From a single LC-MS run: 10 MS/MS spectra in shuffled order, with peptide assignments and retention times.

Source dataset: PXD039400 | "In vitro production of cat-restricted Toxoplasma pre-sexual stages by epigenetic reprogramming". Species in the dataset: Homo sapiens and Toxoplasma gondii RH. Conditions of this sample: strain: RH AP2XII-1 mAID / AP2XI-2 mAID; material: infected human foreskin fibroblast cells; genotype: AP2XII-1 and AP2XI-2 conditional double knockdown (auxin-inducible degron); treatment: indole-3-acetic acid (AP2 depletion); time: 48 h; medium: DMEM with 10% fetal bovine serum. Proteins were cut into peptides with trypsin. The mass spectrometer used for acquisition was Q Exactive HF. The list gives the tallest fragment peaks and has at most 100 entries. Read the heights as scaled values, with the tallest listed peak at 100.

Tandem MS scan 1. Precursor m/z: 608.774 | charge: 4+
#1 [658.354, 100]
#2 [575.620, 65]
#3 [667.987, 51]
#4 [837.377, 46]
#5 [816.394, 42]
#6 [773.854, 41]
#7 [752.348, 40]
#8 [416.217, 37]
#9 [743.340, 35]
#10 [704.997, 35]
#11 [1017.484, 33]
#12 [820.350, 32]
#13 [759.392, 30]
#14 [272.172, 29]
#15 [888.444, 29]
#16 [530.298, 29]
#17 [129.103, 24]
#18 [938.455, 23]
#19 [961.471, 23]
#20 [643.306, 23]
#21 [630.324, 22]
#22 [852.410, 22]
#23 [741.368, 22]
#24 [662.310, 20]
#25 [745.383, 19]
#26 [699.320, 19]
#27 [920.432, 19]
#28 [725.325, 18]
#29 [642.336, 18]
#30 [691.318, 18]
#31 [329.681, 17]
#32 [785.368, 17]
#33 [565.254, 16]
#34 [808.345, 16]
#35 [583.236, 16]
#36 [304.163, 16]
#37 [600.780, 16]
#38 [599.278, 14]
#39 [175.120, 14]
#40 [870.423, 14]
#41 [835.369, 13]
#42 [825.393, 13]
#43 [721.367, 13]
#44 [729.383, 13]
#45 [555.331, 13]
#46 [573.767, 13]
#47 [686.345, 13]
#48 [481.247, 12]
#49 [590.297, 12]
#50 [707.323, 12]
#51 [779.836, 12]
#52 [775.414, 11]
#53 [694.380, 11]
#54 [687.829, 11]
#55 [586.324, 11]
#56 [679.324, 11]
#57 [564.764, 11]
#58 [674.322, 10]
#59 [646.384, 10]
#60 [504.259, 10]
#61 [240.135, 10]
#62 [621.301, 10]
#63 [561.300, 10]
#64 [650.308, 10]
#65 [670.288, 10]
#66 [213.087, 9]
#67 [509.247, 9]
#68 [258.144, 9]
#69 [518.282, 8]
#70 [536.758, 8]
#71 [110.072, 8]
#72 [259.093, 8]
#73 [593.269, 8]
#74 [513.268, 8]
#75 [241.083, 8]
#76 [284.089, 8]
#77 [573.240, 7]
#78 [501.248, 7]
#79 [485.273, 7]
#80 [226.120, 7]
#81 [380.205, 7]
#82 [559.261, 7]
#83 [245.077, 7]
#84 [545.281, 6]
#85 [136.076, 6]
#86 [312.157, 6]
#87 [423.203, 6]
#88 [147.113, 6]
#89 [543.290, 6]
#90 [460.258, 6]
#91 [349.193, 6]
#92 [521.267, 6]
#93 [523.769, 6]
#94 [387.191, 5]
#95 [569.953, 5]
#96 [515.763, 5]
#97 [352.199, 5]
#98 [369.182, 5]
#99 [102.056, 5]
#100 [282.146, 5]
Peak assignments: 102.056: a1; 175.120: y1; 284.089: b3-H2O; 304.163: y2; 329.681: y5(2+); 380.205: y6(2+); 387.191: int(KEE); 509.247: y8(2+); 543.290: y4-H2O; 561.300: y4; 564.764: y9-H2O(2+); 565.254: y9-NH3(2+); 573.767: y9(2+); 621.301: y10-H2O(2+); 658.354: y5; 667.987: y17(3+); 687.829: y11(2+); 743.340: y12-H2O(2+); 752.348: y12(2+); 816.394: y13(2+); 888.444: y7; 1017.484: y8
Suggested sequence: EGDEGQNAKEDLEEETPKEER 0.99
RT: 50.1 min

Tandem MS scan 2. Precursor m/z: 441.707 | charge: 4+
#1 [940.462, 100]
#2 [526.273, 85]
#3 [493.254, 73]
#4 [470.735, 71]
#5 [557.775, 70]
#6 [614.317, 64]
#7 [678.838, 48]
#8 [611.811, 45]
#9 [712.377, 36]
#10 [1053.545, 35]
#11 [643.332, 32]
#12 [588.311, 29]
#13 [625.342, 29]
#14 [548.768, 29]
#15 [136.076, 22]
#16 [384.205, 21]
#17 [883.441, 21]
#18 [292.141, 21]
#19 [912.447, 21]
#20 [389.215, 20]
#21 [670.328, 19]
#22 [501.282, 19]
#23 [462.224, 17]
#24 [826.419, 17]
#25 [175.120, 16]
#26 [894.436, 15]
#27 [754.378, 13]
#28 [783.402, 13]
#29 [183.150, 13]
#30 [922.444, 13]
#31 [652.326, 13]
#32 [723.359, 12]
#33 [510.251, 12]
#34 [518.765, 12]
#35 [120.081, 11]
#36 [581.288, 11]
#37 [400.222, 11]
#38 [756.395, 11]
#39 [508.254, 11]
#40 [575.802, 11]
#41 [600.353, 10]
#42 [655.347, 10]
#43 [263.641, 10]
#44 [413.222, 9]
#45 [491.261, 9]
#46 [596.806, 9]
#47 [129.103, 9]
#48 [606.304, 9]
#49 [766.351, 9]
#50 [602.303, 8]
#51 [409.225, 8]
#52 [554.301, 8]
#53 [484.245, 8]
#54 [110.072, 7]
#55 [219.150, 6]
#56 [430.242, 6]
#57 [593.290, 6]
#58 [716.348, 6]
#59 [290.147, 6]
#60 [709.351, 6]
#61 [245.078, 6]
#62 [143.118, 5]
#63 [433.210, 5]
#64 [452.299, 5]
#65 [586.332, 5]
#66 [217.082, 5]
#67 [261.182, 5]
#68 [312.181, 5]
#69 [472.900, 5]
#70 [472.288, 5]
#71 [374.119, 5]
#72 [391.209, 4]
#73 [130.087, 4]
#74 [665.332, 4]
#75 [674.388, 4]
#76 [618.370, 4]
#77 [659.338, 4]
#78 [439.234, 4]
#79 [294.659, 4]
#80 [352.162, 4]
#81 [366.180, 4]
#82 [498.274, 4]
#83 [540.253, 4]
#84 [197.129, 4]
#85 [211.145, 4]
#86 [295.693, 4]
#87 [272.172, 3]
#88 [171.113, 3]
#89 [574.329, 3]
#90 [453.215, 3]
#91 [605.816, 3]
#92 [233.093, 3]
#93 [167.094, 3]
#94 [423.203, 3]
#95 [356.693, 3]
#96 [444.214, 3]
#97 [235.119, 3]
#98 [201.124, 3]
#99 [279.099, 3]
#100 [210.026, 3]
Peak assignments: 110.072: Imm-H; 120.081: Imm-F; 136.076: Imm-Y; 175.120: y1; 279.099: b2; 374.119: int(DEE); 391.209: y3-H2O; 400.222: y6(2+); 409.225: y3; 484.245: y8-H2O(2+); 493.254: y8(2+); 548.768: y9-H2O(2+); 557.775: y9(2+); 614.317: y10(2+); 643.332: y5; 670.328: y11-NH3(2+); 678.838: y11(2+)
Suggested sequence: YDEELEGERPHSFR 0.99
Likely interfering peptide: VAPLGGNSVHVDR, charge 3, m/z 440.91; its peaks: 171.113: b2; 290.147: y2; 389.215: y3; 526.273: y4; 625.342: y5; 712.377: y6; 826.419: y7; 883.441: y8; 940.462: y9; 1053.545: y10
RT: 52.1 min

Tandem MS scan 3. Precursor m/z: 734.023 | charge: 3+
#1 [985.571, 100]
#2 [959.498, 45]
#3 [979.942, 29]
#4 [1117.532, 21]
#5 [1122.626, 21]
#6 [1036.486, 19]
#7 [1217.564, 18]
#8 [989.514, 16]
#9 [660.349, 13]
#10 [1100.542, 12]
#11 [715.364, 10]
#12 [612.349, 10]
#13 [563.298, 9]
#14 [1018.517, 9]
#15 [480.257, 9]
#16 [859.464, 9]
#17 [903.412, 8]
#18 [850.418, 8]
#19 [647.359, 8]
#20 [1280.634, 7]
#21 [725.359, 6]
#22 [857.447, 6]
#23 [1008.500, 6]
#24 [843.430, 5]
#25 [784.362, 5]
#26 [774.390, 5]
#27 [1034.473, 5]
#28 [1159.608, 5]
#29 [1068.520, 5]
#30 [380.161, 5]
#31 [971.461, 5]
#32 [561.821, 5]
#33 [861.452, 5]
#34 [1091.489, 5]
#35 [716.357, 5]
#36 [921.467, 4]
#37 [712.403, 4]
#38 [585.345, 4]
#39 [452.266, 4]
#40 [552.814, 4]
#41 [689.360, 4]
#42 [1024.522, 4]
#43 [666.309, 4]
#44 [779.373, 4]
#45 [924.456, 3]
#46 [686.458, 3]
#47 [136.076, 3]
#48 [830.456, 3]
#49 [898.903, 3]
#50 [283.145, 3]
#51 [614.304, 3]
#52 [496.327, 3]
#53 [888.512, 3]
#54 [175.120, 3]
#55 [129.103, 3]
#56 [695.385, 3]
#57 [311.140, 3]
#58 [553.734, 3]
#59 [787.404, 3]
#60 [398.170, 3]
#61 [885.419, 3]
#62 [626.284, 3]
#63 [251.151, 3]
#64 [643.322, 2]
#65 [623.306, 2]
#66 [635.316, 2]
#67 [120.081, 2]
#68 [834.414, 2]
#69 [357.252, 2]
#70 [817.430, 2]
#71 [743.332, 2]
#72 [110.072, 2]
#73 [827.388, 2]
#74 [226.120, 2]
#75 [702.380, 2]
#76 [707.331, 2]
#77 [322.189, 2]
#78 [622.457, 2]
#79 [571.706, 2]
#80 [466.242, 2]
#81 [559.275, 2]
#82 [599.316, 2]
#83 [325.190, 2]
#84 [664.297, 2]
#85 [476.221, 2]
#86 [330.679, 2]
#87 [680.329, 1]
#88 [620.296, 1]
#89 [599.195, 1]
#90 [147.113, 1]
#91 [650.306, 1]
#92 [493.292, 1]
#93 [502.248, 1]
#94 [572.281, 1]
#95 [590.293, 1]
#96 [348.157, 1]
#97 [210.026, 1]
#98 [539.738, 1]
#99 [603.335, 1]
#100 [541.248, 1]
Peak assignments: 120.081: Imm-F; 136.076: Imm-Y; 175.120: y1; 330.679: y6(2+); 466.242: y4; 563.298: y5; 643.322: y6-NH3; 660.349: y6; 774.390: y7; 784.362: y13(2+); 885.419: y8-H2O; 979.942: y16(2+); 1034.473: y9; 1036.486: y17(2+)
Suggested sequence: KLYIDRDDFMENPPAGYR 0.99
RT: 105.0 min

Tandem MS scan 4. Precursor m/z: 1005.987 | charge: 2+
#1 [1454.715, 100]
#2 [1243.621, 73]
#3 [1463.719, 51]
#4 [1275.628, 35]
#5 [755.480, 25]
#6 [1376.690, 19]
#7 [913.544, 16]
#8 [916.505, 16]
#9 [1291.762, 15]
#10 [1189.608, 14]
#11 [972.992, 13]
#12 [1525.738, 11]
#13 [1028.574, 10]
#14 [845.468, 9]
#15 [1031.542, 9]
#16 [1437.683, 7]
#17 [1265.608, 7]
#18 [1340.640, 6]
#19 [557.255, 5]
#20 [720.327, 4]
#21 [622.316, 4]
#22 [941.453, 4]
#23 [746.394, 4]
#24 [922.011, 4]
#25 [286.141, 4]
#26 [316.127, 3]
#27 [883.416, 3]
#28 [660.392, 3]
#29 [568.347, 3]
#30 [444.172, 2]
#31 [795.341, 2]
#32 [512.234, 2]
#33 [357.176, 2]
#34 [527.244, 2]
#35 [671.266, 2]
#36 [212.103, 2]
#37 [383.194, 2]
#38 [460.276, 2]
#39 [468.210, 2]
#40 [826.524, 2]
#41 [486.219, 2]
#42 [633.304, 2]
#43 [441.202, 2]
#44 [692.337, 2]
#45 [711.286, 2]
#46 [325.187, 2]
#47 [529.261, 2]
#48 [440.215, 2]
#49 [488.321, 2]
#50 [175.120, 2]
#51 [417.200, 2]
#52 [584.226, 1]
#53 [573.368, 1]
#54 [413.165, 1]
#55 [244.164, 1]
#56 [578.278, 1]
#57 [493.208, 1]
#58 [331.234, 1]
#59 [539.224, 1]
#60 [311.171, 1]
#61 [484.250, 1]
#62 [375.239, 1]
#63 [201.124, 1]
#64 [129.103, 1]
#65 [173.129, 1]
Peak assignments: 129.103: y1-H2O; 173.129: int(SI-CO); 201.124: int(SI); 212.103: int(PN); 286.141: b3; 331.234: y3; 357.176: b4; 460.276: y4; 468.210: b5-H2O; 486.219: b5; 529.261: a6; 557.255: b6; 573.368: y5; 622.316: y12(2+); 660.392: y6; 845.468: y8; 916.505: y9; 1031.542: y10; 1243.621: y12; 1340.640: y13-NH3; 1437.683: y14-NH3; 1454.715: y14; 1525.738: y15
Suggested sequence: GLDAEAPNPDDAGQSIEALK 0.99
RT: 108.0 min

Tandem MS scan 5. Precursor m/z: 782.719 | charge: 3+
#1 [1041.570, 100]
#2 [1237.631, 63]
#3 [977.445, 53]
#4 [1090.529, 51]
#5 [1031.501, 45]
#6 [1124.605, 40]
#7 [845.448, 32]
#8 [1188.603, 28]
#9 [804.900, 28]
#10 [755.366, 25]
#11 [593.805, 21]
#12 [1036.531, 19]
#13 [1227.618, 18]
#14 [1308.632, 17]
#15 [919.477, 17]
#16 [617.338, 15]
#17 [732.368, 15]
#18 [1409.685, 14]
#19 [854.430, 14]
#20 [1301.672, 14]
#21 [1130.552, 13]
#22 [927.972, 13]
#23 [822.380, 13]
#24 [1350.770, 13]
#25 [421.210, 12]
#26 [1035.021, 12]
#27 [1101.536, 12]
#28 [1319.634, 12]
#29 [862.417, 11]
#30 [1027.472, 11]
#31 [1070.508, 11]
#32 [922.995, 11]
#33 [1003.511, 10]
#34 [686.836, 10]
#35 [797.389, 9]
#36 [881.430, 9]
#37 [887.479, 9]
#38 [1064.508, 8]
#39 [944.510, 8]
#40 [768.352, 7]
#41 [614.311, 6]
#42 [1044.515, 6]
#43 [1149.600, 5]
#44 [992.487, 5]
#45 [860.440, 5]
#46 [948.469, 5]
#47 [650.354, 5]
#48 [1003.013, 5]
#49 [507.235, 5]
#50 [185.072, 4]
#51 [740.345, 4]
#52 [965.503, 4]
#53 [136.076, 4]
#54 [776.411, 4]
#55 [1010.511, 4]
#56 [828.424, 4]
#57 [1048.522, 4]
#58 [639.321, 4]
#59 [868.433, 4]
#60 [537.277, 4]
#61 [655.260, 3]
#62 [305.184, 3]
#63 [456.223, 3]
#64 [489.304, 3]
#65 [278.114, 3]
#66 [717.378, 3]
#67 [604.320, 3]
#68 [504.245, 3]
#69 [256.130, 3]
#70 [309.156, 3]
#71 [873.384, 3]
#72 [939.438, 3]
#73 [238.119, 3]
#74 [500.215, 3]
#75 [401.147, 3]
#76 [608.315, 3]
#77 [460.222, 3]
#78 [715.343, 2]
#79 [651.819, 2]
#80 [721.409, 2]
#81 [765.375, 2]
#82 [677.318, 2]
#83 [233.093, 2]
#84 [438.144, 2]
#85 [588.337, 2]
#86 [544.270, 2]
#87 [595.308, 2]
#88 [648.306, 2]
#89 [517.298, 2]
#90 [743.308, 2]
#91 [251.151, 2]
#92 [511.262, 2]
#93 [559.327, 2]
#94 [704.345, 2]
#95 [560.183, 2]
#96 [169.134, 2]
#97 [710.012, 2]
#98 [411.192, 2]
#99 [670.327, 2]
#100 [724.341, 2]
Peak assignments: 136.076: Imm-Y; 278.114: b2; 438.144: b3; 617.338: y5; 715.343: y6-NH3; 732.368: y6; 776.411: y13(2+); 828.424: y7-NH3; 845.448: y7; 887.479: y17-CH4SO(2+); 919.477: y17(2+); 944.510: y8; 977.445: b18-H2O(2+); 1003.013: y19-CH4SO(2+); 1003.511: y19-CH4SO(2+) iso1; 1035.021: y19(2+); 1041.570: y9; 1124.605: y10-CH4SO; 1188.603: y10; 1301.672: y11; 1350.770: y12-CH4SO
Suggested sequence: YNC[Carbamidomethyl]AGTGAHLIM[Oxidation]PVLDNQISR 0.99
RT: 112.4 min

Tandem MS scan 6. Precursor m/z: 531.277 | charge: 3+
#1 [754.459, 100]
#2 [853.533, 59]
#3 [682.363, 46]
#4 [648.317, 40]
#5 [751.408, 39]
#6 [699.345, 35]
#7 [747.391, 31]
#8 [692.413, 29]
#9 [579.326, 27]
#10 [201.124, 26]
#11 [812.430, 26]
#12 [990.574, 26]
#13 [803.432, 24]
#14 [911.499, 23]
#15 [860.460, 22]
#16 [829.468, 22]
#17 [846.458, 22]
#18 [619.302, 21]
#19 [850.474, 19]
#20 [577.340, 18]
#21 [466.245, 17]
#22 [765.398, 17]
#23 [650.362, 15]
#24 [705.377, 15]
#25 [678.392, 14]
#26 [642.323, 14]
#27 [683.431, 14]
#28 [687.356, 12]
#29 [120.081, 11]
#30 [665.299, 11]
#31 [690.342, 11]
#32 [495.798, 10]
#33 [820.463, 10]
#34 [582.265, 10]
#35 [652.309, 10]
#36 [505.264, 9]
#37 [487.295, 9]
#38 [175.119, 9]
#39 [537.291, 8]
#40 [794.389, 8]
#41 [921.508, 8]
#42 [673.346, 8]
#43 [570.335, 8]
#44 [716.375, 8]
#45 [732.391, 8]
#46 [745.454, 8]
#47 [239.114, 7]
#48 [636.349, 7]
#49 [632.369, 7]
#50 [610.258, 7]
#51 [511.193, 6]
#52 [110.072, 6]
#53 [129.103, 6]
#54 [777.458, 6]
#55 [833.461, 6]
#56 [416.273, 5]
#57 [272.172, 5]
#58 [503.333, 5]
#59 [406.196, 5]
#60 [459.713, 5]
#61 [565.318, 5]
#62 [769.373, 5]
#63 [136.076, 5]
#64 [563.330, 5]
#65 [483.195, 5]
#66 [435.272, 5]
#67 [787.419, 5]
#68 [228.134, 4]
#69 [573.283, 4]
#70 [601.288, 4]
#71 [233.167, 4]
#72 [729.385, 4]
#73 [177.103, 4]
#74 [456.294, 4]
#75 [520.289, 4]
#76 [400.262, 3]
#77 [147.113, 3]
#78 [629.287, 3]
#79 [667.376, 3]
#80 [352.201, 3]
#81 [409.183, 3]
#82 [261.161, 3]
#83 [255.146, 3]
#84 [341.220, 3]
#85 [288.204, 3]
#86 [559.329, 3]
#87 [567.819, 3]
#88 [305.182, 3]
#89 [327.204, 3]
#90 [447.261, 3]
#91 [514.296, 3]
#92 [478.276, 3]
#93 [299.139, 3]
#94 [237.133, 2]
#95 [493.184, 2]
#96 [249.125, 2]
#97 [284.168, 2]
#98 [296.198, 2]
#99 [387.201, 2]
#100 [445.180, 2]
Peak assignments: 110.072: Imm-H; 175.119: y1; 201.124: a2; 228.134: int(IGG); 255.146: y2-NH3; 272.172: y2; 456.294: y4; 495.798: y9(2+); 567.819: y11(2+); 570.335: y5; 652.309: b14-NH3(2+); 673.346: y14-H2O(2+); 682.363: y14(2+); 683.431: y6; 754.459: y7; 853.533: y8; 990.574: y9
Suggested sequence: DIGGDGSHVALNALPR 0.90
RT: 83.1 min

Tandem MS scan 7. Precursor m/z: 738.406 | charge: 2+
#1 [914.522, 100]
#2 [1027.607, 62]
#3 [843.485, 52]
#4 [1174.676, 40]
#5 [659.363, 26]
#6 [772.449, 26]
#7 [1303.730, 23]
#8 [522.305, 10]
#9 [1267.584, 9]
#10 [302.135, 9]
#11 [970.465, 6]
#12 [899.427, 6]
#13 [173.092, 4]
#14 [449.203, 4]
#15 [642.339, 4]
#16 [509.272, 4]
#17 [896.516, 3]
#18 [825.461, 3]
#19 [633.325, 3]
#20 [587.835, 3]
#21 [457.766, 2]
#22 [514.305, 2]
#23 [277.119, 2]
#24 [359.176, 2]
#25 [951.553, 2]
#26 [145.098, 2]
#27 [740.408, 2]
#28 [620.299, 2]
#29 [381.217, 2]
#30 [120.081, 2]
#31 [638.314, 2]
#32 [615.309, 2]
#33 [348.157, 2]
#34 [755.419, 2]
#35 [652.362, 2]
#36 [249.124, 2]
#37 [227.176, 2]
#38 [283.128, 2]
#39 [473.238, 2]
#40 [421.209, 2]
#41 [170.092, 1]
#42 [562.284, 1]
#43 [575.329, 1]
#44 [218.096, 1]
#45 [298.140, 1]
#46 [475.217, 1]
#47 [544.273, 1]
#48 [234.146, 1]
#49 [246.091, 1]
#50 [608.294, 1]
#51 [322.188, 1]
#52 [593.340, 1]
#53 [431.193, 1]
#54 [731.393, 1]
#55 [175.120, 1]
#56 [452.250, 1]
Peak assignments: 120.081: Imm-F; 145.098: a2; 173.092: b2; 175.120: y1; 249.124: int(EF-CO); 277.119: int(EF); 302.135: b3; 322.188: y2; 348.157: int(AEF); 421.209: a4; 431.193: b4-H2O; 449.203: b4; 457.766: y8(2+); 514.305: y9(2+); 522.305: y4; 544.273: b5-H2O; 562.284: b5; 615.309: b6-H2O; 633.325: b6; 642.339: y5-NH3; 652.362: y11(2+); 659.363: y5; 755.419: y6-NH3; 772.449: y6; 843.485: y7; 896.516: y8-H2O; 914.522: y8; 1027.607: y9; 1174.676: y10
Suggested sequence: TAEFLAALHSIFR 0.99
RT: 291.2 min

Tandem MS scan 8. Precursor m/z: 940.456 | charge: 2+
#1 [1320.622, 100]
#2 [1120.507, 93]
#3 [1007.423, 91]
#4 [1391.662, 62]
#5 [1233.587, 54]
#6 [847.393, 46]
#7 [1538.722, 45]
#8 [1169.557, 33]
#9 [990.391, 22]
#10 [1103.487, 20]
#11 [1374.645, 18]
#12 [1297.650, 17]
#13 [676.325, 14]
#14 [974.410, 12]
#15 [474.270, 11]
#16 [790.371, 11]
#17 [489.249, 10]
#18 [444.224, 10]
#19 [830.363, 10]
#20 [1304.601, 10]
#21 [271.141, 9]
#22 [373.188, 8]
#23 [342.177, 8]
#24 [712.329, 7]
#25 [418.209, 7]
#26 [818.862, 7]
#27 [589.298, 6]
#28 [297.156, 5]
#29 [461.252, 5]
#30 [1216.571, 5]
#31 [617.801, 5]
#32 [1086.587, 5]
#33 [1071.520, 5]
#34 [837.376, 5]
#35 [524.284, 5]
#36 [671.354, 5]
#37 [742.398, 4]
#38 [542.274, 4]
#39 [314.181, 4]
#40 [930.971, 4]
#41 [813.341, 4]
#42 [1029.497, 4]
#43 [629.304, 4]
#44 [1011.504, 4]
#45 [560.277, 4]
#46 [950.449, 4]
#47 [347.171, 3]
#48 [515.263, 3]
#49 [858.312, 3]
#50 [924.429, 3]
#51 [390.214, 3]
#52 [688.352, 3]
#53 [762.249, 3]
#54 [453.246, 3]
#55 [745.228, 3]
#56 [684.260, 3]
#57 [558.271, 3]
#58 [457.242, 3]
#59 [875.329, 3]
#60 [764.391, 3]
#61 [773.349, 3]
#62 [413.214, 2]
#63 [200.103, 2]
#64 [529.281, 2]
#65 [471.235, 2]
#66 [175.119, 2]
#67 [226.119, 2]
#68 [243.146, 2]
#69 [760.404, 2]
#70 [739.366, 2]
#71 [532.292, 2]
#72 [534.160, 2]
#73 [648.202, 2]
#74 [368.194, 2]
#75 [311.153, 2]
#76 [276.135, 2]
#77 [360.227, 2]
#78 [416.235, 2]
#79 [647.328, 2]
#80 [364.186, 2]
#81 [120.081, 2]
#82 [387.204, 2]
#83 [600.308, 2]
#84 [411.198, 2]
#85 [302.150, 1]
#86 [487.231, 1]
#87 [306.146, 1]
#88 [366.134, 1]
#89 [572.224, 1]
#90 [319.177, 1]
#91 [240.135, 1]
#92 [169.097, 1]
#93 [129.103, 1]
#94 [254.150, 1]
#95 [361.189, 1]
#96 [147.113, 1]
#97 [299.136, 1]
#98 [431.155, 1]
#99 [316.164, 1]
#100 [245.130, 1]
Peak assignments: 120.081: Imm-F; 129.103: y1-H2O; 147.113: y1; 200.103: int(AAG); 243.146: a4; 271.141: b4; 276.135: int(GAF); 306.146: int(FAS); 314.181: a5; 342.177: b5; 347.171: int(AGAF); 360.227: y3; 387.204: int(LLC[Carbamidomethyl]); 431.155: int(NSDN); 457.242: y4-NH3; 461.252: a6; 471.235: b6-H2O; 474.270: y4; 489.249: b6; 532.292: a7; 542.274: b7-H2O; 560.277: b7; 589.298: y5; 629.304: b8-H2O; 676.325: y6; 742.398: b9-H2O; 760.404: b9; 773.349: y7-NH3; 790.371: y7; 830.363: y8-NH3; 847.393: y8; 990.391: y9-NH3; 1007.423: y9; 1103.487: y10-NH3; 1120.507: y10; 1216.571: y11-NH3; 1233.587: y11; 1320.622: y12; 1374.645: y13-NH3; 1391.662: y13; 1538.722: y14
Suggested sequence: AAAGAFASLLC[Carbamidomethyl]GNSDNNVK 0.99
RT: 150.3 min

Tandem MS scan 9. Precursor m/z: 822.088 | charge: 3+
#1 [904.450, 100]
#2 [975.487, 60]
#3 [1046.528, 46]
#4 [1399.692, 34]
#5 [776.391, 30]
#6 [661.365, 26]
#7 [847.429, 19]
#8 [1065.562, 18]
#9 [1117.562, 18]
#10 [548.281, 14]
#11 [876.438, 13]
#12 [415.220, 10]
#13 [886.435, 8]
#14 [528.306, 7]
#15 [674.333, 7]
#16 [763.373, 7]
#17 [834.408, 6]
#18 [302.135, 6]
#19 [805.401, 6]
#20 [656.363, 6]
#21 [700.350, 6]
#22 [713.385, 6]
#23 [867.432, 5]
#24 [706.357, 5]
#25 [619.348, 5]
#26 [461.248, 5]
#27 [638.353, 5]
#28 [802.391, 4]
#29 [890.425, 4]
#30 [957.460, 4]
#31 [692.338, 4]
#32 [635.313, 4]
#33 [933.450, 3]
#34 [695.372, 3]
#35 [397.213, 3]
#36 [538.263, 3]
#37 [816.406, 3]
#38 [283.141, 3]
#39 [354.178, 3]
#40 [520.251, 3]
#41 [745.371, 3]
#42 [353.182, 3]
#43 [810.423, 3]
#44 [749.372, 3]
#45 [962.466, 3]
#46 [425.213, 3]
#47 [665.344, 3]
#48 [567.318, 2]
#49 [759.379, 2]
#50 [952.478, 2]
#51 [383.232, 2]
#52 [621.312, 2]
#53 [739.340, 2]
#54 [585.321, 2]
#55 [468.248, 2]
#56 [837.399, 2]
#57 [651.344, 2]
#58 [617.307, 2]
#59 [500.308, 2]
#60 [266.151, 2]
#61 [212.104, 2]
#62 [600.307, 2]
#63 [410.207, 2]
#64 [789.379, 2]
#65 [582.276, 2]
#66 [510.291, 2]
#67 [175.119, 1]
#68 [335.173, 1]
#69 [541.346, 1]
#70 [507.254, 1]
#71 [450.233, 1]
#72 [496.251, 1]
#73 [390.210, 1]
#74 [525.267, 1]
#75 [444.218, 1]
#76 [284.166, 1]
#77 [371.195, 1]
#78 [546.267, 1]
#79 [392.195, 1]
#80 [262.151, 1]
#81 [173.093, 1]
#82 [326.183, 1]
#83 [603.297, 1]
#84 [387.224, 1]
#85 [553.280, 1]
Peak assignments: 173.093: b2; 175.119: y1; 212.104: int(PGG); 262.151: y2; 283.141: int(QGP); 302.135: b3; 353.182: int(PPGT); 354.178: int(PGGAA); 387.224: a4; 390.210: y3; 397.213: b4-H2O; 410.207: int(PGTPG); 415.220: b4; 425.213: int(PGGAAA); 444.218: y4-NH3; 450.233: int(PPGTP); 461.248: y4; 500.308: a5; 507.254: int(PPGTPG); 510.291: b5-H2O; 528.306: b5; 548.281: y5; 638.353: b6-H2O; 656.363: b6; 661.365: y6; 695.372: b7-H2O; 700.350: y16(2+); 713.385: b7; 776.391: y7; 816.406: parent-NH3(3+); 847.429: y8; 867.432: y20-H2O(2+); 876.438: y20(2+); 886.435: y9-H2O; 904.450: y9; 975.487: y10; 1046.528: y11; 1065.562: b11; 1117.562: y12; 1399.692: y16
Suggested sequence: TAELIQGPPGTPGGAAAAGADLSAQSR 0.99
RT: 102.4 min

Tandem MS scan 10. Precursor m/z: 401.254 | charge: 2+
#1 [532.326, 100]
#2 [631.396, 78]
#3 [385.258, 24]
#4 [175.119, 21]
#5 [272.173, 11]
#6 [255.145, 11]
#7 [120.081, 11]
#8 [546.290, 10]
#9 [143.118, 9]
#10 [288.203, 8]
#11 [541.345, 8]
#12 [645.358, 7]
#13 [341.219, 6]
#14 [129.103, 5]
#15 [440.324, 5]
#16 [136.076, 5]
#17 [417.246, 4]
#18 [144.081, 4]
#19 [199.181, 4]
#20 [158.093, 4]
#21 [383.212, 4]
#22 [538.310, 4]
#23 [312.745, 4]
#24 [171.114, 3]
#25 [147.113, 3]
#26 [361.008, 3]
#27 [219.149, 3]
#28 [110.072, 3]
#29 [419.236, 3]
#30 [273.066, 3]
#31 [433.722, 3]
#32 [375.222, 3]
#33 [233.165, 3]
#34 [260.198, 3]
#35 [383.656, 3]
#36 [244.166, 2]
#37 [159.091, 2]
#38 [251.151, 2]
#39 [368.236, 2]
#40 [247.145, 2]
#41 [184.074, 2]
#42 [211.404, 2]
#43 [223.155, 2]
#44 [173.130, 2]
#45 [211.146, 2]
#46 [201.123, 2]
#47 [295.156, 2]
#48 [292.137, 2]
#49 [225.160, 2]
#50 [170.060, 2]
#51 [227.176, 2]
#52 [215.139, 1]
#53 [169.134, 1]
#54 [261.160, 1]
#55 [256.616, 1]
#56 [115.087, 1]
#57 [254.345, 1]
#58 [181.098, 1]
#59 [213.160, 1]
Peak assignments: 120.081: Imm-F; 143.118: a2; 158.093: y1-NH3; 171.114: b2; 175.119: y1; 211.146: int(LP); 213.160: int(LV); 219.149: int(VF-CO); 233.165: int(FL-CO); 247.145: int(VF); 255.145: y2-NH3; 261.160: int(FL); 272.173: y2; 368.236: y3-NH3; 385.258: y3; 417.246: b4; 532.326: y4; 631.396: y5
Suggested sequence: GLVFLPR 0.99
RT: 121.3 min